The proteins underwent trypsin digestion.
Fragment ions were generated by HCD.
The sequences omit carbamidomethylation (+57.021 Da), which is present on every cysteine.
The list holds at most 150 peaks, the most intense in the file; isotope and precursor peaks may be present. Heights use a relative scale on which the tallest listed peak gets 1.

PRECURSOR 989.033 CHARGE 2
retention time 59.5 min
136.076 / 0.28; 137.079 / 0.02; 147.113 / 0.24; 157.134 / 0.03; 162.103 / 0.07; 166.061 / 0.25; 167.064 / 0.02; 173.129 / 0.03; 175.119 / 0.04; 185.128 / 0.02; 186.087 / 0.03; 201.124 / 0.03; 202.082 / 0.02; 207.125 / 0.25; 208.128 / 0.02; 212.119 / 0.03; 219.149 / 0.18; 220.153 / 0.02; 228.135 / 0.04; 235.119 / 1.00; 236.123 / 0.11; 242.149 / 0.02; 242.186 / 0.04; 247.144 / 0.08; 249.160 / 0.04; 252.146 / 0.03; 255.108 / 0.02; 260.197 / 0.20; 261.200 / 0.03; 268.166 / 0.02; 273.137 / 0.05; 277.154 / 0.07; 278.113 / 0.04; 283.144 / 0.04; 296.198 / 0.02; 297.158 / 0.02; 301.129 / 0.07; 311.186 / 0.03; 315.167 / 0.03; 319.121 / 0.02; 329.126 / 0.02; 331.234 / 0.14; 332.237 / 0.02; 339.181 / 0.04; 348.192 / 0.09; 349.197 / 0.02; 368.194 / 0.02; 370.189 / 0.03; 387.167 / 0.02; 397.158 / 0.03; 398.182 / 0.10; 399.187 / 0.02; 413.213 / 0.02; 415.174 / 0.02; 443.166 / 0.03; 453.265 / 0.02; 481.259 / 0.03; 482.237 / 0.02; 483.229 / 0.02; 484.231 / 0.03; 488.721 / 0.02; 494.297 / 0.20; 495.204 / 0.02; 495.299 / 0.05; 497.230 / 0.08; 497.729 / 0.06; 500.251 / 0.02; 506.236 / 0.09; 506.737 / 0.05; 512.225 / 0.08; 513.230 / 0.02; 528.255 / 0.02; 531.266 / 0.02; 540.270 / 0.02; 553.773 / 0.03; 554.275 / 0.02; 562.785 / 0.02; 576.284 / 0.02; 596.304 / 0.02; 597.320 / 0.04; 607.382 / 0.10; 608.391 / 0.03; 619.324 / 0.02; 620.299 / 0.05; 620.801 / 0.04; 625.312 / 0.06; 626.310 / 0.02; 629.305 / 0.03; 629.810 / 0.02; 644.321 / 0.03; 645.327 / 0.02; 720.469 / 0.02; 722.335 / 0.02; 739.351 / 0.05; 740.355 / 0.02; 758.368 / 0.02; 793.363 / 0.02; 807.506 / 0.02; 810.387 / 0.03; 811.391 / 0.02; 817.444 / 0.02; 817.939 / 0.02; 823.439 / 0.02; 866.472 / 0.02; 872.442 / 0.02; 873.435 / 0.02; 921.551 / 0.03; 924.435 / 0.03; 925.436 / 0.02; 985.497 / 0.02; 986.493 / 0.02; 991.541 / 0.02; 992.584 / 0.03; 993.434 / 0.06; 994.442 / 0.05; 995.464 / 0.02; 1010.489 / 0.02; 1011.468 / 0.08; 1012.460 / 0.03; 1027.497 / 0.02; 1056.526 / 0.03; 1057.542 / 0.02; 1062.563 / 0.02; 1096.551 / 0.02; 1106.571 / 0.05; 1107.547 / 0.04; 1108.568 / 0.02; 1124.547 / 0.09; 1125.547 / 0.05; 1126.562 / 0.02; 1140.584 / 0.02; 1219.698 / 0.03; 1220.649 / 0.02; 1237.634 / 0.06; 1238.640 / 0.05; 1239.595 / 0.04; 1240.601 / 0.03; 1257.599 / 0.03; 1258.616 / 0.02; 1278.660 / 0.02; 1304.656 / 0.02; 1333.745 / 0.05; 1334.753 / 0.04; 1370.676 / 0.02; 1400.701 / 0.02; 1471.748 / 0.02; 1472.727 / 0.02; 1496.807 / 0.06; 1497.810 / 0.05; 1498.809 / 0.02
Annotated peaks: 147.113 -> y1, 260.197 -> y2, 331.234 -> y3, 494.297 -> y4, 607.382 -> y5, 720.469 -> y6, 807.506 -> y7, 921.551 -> y8, 992.584 -> y9, 1219.698 -> y11, 1333.745 -> y12, 1496.807 -> y13, 817.444 -> y14++, 247.144 -> b2, 481.259 -> b4, 644.321 -> b5, 758.368 -> b6, 985.497 -> b8, 1056.526 -> b9, 1257.599 -> b11, 629.305 -> b11++, 1370.676 -> b12, 242.186 -> y2-H2O, 1239.595 -> b11-H2O, 620.299 -> b11-H2O++, 219.149 -> a2, 297.158 -> internal NSI-H2O, 315.167 -> internal NSI, 348.192 -> internal IYA, 398.182 -> internal PHY, 413.213 -> internal NLNA, 415.174 -> internal HYN, 512.225 -> internal PHYN, 528.255 -> internal HYNL, 625.312 -> internal PHYNL, 739.351 -> internal PHYNLN, 136.076 -> immonium Y, 137.079 -> immonium Y 13C, 220.153 -> a2 13C, 261.200 -> y2 13C, 332.237 -> y3 13C, 349.197 -> internal IYA 13C, 399.187 -> internal PHY 13C, 495.299 -> y4 13C, 513.230 -> internal PHYN 13C, 608.391 -> y5 13C, 620.801 -> b11-H2O++ 13C, 626.310 -> internal PHYNL 13C, 629.810 -> b11++ 13C, 645.327 -> b5 13C, 740.355 -> internal PHYNLN 13C, 817.939 -> y14++ 13C, 986.493 -> b8 13C, 1240.601 -> b11-H2O 13C, 1334.753 -> y12 13C, 1497.810 -> y13 13C, 1498.809 -> y13 13C2
Peptide matches:
  FVPHYNLNANSIIYALK, 50%
  FVPHYNLNANSILYALK, 50%
Leucine and isoleucine cannot be told apart here.
Observed mass: 1976.051 Da